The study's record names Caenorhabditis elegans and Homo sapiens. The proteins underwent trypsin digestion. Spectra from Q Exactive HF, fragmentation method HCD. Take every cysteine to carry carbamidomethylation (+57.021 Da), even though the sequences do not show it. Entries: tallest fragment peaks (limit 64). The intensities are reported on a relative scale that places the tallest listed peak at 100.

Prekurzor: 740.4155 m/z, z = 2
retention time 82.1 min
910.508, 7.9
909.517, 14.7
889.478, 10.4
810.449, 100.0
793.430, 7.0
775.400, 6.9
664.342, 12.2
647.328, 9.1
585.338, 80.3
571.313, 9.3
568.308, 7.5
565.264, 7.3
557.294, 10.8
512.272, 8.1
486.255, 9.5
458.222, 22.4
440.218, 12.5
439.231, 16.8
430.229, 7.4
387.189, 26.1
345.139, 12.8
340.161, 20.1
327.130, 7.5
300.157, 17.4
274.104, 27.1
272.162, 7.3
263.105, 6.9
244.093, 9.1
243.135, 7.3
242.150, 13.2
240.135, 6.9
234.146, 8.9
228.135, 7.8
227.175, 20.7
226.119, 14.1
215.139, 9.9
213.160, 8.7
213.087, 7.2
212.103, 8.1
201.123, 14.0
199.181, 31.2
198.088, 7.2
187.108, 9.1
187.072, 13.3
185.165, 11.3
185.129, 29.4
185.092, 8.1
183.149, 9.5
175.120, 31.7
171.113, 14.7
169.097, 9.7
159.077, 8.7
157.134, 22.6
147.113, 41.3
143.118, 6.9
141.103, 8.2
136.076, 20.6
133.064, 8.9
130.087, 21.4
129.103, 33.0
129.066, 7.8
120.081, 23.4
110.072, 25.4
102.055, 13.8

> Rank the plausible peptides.
IASGELVPQPNQVK
Certainty: almost certain

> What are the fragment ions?
y(1) +K	147.113
y(5)	585.338
y(7) +PQ	810.449
y(8) +V	909.517
b(2) +IA	185.129
b(3) +S	272.162
b(5) +GE	458.222
b(6) +L	571.313
y(1)-H2O	129.103
y(1)-NH3	130.087
y(5)-NH3	568.308
y(7)-NH3	793.430
b(5)-H2O	440.218
a(2)	157.134
a(5)	430.229
int SGE	274.104
int GEL	300.157
int QPN	340.161
int ASGE	345.139
int SGEL	387.189
int PNQV	439.231
int PQPNQV	664.342
immonium E	102.055

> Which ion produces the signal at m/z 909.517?
m/z: 909.517 | Ion: y(8) | Description: the last 8 residues (VPQPNQVK), charge 1+

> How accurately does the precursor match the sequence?
Against the calculated m/z of 740.4119, the error is +4.8 ppm.

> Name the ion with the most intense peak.
Identity of m/z 810.449: y(7) - the last 7 residues (PQPNQVK), charge 1+.

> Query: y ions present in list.
y1, y5, y7 and y8.